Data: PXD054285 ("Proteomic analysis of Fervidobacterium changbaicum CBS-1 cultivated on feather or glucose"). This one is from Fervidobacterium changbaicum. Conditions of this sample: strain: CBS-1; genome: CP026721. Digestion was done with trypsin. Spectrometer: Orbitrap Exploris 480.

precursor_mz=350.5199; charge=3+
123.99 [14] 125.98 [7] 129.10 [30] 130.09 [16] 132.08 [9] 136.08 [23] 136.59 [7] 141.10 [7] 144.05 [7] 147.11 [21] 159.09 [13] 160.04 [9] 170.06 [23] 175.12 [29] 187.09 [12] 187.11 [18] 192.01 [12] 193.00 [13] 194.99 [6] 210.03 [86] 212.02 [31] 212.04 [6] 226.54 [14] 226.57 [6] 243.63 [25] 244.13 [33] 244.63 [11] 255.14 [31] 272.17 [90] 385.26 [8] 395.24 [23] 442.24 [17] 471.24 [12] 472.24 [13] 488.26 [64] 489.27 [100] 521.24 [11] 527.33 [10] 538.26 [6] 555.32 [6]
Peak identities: 272.17 [a2] | 129.10 [y1-H2O] | 147.11 [y1] | 130.09 [y1-NH3] | 159.09 [immonium W] | 385.26 [y3-H2O]
Likeliest peptide: WIEM(+15.99)AQKK, tentative, 60%